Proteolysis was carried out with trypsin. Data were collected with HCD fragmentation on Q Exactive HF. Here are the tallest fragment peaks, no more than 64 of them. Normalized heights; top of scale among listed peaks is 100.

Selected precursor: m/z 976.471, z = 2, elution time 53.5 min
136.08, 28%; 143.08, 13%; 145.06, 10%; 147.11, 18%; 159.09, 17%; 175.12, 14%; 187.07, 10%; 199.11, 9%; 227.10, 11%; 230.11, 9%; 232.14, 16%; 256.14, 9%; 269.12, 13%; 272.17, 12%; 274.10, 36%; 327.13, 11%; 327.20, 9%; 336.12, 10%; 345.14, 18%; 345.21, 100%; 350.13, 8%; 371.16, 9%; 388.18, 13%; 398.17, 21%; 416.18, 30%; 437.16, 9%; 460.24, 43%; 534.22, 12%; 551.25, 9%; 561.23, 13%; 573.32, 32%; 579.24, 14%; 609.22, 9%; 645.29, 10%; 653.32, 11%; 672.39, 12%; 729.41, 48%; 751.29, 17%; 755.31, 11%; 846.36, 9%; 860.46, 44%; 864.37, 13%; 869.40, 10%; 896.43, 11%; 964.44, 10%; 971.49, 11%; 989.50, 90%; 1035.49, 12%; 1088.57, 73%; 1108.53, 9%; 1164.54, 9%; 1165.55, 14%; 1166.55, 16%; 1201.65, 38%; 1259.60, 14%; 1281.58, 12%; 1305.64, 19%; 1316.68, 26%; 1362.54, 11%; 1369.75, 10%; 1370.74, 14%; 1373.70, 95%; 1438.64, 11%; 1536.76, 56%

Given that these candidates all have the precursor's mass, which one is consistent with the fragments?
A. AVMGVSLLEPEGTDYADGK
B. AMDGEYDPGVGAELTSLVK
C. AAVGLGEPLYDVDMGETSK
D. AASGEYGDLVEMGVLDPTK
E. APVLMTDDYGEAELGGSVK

AASGEYGDLVEMGVLDPTK, option D. Matched b and y ions by option: 1 for A, 1 for B, 2 for C, 19 for D and 1 for E.

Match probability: 99%
Fragment matches:
136.08: Imm-Y
143.08: b2
145.06: int(SG)
147.11: y1
187.07: int(GE)
199.11: int(PT)
230.11: b3
269.12: b4-H2O
274.10: int(SGE)
327.20: y3-H2O
336.12: int(YGD)
345.14: int(ASGE)
345.21: y3
350.13: int(GEY)
388.18: a5
398.17: b5-H2O
416.18: b5
437.16: int(SGEY)
460.24: y4
551.25: a6
561.23: b6-H2O
573.32: y5
579.24: b6
672.39: y6
729.41: y7
751.29: b8
846.36: b9-H2O
860.46: y8
864.37: b9
896.43: y17-H2O^2+
971.49: y9-H2O
989.50: y9
1088.57: y10
1201.65: y11
1316.68: y12
1373.70: y13
1536.76: y14